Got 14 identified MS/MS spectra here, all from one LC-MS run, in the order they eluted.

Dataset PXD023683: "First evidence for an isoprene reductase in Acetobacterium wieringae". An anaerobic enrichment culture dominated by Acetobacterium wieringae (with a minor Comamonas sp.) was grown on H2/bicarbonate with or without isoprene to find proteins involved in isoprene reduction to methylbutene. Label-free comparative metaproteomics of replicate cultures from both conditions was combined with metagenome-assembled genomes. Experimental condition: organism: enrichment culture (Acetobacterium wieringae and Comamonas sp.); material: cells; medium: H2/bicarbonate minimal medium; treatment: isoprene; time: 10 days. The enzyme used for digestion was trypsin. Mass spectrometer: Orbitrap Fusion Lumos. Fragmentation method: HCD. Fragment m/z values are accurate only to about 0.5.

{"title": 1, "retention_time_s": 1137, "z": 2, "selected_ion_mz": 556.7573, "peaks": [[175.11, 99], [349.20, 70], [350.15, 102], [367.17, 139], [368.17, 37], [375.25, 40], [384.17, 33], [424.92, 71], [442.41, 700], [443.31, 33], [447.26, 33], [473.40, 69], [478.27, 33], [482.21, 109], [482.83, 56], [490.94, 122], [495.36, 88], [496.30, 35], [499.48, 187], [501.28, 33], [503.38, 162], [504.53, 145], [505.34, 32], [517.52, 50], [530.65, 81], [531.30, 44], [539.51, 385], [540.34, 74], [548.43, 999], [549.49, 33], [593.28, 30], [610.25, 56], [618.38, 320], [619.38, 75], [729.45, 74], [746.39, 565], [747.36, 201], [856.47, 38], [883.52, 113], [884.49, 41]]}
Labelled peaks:
mz,ion
175.11,y1
375.25,y3
503.38,y4
618.38,y5
746.39,y6
883.52,y7
442.41,y7(2+)
499.48,y8(2+)
367.17,b3
495.36,b4
610.25,b5
729.45,y6-17
349.20,b3-18
350.15,b3-17
478.27,b4-17
593.28,b5-17
368.17,b3 13C
496.30,b4 13C
619.38,y5 13C
747.36,y6 13C
884.49,y7 13C
Ranking: {"DNHQDQTVR": "99%"}
Mass error: -0.5 ppm
Backbone bonds with an ion: 7 of 8
Stretches of unproven order: T7-V8

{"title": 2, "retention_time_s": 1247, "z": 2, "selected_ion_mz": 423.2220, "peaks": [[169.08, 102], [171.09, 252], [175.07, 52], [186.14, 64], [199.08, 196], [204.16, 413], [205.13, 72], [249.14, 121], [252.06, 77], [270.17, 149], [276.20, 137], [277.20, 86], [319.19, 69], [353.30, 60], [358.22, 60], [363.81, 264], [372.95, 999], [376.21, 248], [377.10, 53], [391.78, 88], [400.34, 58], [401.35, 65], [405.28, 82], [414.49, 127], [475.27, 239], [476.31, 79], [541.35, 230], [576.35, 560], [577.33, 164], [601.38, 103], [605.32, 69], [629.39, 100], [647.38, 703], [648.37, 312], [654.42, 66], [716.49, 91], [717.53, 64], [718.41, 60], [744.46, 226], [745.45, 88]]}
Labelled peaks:
mz,ion
204.16,y2
319.19,y3
376.21,y4
475.27,y5
576.35,y6
647.38,y7
744.46,y8
372.95,y8(2+)
199.08,b2
270.17,b3
186.14,y2-18
358.22,y4-18
629.39,y7-18
252.06,b3-18
353.30,b4-18
171.09,a2
414.49,p-18(2+)
377.10,y4 13C
476.31,y5 13C
577.33,y6 13C
648.37,y7 13C
745.45,y8 13C
Ranking: {"TPATVGDGK": "99%"}
Mass error: +0.5 ppm
Backbone bonds with an ion: 7 of 8
Stretches of unproven order: G8-K9

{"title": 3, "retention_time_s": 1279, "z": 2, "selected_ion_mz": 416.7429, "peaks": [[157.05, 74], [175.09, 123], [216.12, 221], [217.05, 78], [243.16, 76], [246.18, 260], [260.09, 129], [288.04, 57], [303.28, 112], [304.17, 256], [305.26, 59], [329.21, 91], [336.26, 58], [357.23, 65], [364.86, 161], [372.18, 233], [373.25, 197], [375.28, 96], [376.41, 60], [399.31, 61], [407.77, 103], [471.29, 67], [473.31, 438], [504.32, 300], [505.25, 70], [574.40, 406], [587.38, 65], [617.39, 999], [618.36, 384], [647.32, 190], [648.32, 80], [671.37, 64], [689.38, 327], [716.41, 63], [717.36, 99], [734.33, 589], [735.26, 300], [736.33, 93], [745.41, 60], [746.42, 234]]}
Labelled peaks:
mz,ion
246.18,y2
375.28,y3
504.32,y4
617.39,y5
745.41,y6
216.12,b2
329.21,b3
587.38,b5
357.23,y3-18
407.77,p-18(2+)
505.25,y4 13C
618.36,y5 13C
Ranking: {"SKIEEVK": "98%"}
Mass error: +1.3 ppm
Backbone bonds with an ion: 5 of 6
Stretches of unproven order: V6-K7

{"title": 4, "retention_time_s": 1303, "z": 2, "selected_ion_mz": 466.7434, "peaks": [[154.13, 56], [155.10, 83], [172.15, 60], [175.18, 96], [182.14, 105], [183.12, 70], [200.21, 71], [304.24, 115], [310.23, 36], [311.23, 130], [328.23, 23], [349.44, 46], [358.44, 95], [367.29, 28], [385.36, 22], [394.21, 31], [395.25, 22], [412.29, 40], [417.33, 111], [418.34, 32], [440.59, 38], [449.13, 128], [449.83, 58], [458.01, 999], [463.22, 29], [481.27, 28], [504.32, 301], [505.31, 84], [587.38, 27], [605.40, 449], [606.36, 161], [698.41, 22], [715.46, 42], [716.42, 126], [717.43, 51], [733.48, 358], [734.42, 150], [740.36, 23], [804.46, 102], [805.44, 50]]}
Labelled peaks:
mz,ion
175.18,y1
304.24,y2
417.33,y3
504.32,y4
605.40,y5
733.48,y6
367.29,y6(2+)
804.46,y7
200.21,b2
328.23,b3
587.38,y5-18
715.46,y6-18
716.42,y6-17
358.44,y6-18(2+)
182.14,b2-18
310.23,b3-18
311.23,b3-17
412.29,b4-17
740.36,b7-18
172.15,a2
458.01,p-18(2+)
418.34,y3 13C
505.31,y4 13C
606.36,y5 13C
717.43,y6-17 13C
734.42,y6 13C
805.44,y7 13C
Ranking: {"QAQTSIER": "99%"}
Mass error: -0.1 ppm
Backbone bonds with an ion: 7 of 7
Stretches of unproven order: none

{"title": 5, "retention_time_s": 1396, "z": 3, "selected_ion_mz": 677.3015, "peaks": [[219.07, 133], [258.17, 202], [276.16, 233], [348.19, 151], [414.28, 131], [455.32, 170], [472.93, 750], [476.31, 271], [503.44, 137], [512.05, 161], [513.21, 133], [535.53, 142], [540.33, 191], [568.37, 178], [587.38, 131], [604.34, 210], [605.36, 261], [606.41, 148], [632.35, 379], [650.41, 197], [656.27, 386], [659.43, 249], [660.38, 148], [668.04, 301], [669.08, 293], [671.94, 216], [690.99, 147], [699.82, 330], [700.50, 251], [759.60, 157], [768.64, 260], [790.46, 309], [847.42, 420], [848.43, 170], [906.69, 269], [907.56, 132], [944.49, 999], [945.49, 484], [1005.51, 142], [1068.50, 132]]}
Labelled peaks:
mz,ion
276.16,y2
476.31,y4
605.36,y5
790.46,y7
847.42,y8
944.49,y9
472.93,y9(2+)
699.82,y13(2+)
768.64,y14(2+)
906.69,y16(2+)
219.07,b2
348.19,b3
632.35,b5
258.17,y2-18
587.38,y5-18
659.43,y6-17
690.99,y13-18(2+)
759.60,y14-18(2+)
1068.50,b9-18
604.34,a5
848.43,y8 13C
945.49,y9 13C
Ranking: {"AM[Oxidation]EFHPDKNPGNAEAEEK": "99%"}
Mass error: -1.0 ppm
Backbone bonds with an ion: 10 of 17
Stretches of unproven order: A1-M2, P6-N9, N12-A13, A15-E16, E17-K18

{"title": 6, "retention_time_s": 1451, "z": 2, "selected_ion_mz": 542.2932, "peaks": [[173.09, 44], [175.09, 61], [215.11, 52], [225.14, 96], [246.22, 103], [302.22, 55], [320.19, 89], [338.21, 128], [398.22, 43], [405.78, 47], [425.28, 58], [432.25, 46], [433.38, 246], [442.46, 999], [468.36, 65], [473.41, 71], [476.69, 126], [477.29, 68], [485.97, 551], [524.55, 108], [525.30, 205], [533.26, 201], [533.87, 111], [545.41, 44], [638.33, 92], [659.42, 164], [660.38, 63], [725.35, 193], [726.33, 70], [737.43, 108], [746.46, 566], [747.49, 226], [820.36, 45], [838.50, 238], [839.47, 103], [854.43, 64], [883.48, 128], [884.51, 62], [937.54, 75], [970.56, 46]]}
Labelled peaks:
mz,ion
246.22,y2
473.41,y5
659.42,y7
746.46,y8
883.48,y9
442.46,y9(2+)
970.56,y10
485.97,y10(2+)
338.21,b3
425.28,b4
725.35,b8
838.50,b9
937.54,b10
433.38,y9-18(2+)
320.19,b3-18
820.36,b9-18
173.09,a2
533.26,p-18(2+)
660.38,y7 13C
726.33,b8 13C
747.49,y8 13C
839.47,b9 13C
884.51,y9 13C
Ranking: {"LSHSDAGGLVK": "99%"}
Mass error: -0.2 ppm
Backbone bonds with an ion: 8 of 10
Stretches of unproven order: D5-A6

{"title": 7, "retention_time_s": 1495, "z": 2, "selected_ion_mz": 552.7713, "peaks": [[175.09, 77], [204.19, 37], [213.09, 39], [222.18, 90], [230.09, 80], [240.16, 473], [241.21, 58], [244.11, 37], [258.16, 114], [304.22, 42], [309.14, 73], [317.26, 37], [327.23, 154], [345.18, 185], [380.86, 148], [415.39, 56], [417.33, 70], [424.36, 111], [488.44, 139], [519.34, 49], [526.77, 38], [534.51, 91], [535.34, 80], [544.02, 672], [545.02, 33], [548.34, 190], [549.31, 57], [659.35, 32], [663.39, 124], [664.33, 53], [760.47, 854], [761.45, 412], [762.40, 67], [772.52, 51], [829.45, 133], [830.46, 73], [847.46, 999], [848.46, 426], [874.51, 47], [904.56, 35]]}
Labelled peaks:
mz,ion
175.09,y1
304.22,y2
417.33,y3
548.34,y4
663.39,y5
760.47,y6
380.86,y6(2+)
847.46,y7
488.44,y8(2+)
258.16,b2
345.18,b3
829.45,y7-18
240.16,b2-18
327.23,b3-18
230.09,a2
317.26,a3
424.36,y7(2+) or b4-18
544.02,p-18(2+)
549.31,y4 13C
664.33,y5 13C
761.45,y6 13C
848.46,y7 13C
Ranking: {"EKSPDMLER": "99%"}
Mass error: -0.1 ppm
Backbone bonds with an ion: 8 of 8
Stretches of unproven order: none

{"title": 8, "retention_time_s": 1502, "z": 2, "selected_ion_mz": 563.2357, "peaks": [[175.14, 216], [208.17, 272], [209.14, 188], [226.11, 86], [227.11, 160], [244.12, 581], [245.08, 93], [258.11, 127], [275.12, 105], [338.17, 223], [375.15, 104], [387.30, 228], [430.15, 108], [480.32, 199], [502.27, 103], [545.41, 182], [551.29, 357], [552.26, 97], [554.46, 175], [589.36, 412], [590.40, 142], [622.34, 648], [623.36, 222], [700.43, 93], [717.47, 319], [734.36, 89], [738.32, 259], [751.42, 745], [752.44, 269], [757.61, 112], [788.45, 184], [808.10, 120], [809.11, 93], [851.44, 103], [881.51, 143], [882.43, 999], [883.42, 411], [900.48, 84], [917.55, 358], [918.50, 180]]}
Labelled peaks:
mz,ion
175.14,y1
480.32,y4
551.29,y5
622.34,y6
751.42,y7
882.43,y8
244.12,b2
375.15,b3
734.36,y7-17
226.11,b2-18
227.11,b2-17
554.46,p-18(2+)
552.26,y5 13C
623.36,y6 13C
752.44,y7 13C
883.42,y8 13C
Ranking: {"DQMEAASSMR": "99%"}
Mass error: -1.9 ppm
Backbone bonds with an ion: 6 of 9
Stretches of unproven order: D1-Q2, S7-M9

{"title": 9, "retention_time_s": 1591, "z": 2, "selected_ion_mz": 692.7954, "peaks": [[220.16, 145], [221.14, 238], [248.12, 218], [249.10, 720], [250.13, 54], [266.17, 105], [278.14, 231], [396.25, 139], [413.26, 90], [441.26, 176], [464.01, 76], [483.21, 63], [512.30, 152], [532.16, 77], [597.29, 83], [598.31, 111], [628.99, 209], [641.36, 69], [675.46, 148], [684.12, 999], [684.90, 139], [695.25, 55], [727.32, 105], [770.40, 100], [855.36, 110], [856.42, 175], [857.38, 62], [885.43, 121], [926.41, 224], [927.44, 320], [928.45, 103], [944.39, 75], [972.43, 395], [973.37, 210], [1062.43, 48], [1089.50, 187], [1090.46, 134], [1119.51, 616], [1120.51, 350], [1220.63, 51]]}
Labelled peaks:
mz,ion
278.14,y2
441.26,y3
512.30,y4
641.36,y5
770.40,y6
885.43,y7
972.43,y8
1119.51,y9
628.99,y10(2+)
266.17,b2
413.26,b3
944.39,b8
248.12,b2-18
249.10,b2-17
396.25,b3-17
483.21,b4-17
597.29,b5-18
598.31,b5-17
727.32,b6-17
855.36,b7-18
856.42,b7-17
926.41,b8-18
927.44,b8-17
1089.50,b9-18
1220.63,b10-18
684.12,p-18(2+)
857.38,b7-17 13C
928.45,b8-17 13C
973.37,y8 13C
1120.51,y9 13C
Ranking: {"QHFSDEEAYMK": "99%"}
Mass error: -0.2 ppm
Backbone bonds with an ion: 9 of 10
Stretches of unproven order: M10-K11

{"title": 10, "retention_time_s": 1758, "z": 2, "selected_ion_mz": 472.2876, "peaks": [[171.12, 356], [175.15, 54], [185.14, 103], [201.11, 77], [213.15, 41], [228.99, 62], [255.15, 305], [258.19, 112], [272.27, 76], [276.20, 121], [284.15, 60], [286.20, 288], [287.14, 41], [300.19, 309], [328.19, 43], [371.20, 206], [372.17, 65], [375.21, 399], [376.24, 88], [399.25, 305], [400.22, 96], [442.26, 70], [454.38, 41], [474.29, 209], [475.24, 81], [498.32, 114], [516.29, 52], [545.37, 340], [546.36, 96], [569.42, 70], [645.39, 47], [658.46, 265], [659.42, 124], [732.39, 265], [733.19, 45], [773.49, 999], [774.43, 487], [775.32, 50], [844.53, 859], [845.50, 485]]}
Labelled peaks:
mz,ion
175.15,y1
276.20,y2
545.37,y4
658.46,y5
773.49,y6
844.53,y7
171.12,b2
286.20,b3
399.25,b4
258.19,a3 or y2-18
400.22,b4 13C
546.36,y4 13C
659.42,y5 13C
774.43,y6 13C
845.50,y7 13C
Ranking: {"VADLLRTR": "98%"}
Mass error: -0.4 ppm
Backbone bonds with an ion: 6 of 7
Stretches of unproven order: L5-R6

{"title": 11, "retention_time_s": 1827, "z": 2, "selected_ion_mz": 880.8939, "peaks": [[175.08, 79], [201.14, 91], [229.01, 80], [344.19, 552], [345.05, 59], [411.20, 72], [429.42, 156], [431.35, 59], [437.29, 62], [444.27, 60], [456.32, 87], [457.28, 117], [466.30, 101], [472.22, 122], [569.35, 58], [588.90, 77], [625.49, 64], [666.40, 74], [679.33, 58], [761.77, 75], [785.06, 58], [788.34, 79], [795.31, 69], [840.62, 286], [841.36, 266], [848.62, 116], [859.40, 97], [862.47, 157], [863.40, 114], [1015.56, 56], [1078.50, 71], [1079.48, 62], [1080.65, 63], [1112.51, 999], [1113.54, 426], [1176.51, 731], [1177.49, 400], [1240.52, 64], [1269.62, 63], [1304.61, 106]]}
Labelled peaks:
mz,ion
175.08,y1
437.29,y3
788.34,y6
859.40,y7
1176.51,y10
588.90,y10(2+)
1304.61,y11
229.01,b2
344.19,b3
457.28,b4
841.36,y7-18
201.14,a2
1177.49,y10 13C
Ranking: {"LDDLQPGYAYSTM[Oxidation]DR": "99%"}
Mass error: +0.5 ppm
Backbone bonds with an ion: 8 of 14
Stretches of unproven order: L1-D2, P6-Y8, Y10-T12, M13-D14

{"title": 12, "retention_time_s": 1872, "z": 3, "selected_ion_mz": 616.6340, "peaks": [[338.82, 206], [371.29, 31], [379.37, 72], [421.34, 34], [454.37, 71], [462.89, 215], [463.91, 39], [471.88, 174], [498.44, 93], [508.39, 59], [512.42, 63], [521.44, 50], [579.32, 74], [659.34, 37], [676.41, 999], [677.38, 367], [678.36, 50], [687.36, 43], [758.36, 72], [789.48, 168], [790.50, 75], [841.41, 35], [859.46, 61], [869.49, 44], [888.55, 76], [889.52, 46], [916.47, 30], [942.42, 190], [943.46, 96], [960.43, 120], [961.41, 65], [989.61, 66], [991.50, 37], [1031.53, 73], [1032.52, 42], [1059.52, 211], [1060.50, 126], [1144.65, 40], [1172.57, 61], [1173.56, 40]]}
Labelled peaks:
mz,ion
379.37,y3
508.39,y4
579.32,y5
676.41,y6
338.82,y6(2+)
789.48,y7
888.55,y8
989.61,y9
687.36,b6
758.36,b7
859.46,b8
960.43,b9
1059.52,b10
1172.57,b11
841.41,b8-18
421.34,b8-18(2+)
942.42,b9-18
471.88,b9-18(2+)
677.38,y6 13C
790.50,y7 13C
889.52,y8 13C
943.46,b9-18 13C
961.41,b9 13C
1060.50,b10 13C
1173.56,b11 13C
Ranking: {"GDRDENATTVIPAEGFR": "99%"}
Mass error: -0.4 ppm
Backbone bonds with an ion: 9 of 16
Stretches of unproven order: G1-N6, G15-R17

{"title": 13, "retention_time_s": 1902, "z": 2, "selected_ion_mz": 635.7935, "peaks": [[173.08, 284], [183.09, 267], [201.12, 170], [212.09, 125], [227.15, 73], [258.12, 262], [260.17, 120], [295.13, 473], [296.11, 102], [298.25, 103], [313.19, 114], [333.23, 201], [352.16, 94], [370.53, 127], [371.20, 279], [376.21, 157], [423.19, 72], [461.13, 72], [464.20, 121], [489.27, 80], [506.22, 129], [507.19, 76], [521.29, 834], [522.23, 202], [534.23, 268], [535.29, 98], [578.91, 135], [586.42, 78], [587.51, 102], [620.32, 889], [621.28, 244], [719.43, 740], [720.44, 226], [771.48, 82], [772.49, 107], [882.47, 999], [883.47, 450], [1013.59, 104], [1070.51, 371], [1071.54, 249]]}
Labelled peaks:
mz,ion
333.23,y3
464.20,y4
521.29,y5
620.32,y6
719.43,y7
882.47,y8
1013.59,y9
1070.51,y10
201.12,b2
258.12,b3
183.09,b2-18
371.20,b4-18
534.23,b5-18
173.08,a2
522.23,y5 13C
535.29,b5-18 13C
621.28,y6 13C
720.44,y7 13C
883.47,y8 13C
1071.54,y10 13C
Ranking: {"EAGMYVVGMGEK": "99%"}
Mass error: -0.7 ppm
Backbone bonds with an ion: 8 of 11
Stretches of unproven order: E1-A2, G10-K12

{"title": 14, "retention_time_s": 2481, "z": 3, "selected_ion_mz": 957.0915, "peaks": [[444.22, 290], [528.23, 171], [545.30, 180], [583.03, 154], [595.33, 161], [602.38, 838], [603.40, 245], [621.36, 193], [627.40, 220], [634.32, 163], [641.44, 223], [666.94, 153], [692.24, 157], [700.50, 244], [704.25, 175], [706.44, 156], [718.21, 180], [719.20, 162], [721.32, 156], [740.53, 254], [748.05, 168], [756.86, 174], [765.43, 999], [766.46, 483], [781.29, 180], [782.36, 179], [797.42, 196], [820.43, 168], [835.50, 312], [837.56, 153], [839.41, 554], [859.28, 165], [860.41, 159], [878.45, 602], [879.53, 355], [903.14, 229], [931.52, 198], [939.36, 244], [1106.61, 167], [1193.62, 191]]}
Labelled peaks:
mz,ion
444.22,y4
545.30,y5
602.38,y6
765.43,y7
878.45,y8
1106.61,y10
1193.62,y11
595.33,b6
781.29,b7
528.23,y5-17
641.44,b13-18(2+)
603.40,y6 13C
766.46,y7 13C
879.53,y8 13C
Ranking: {"TSM[Oxidation]SDGWGGSM[Oxidation]IGTEFSDILYGTPTAR": "90%"}
Mass error: -1.9 ppm
Backbone bonds with an ion: 9 of 26
Stretches of unproven order: T1-G6, G8-F16, D18-I19, P24-R27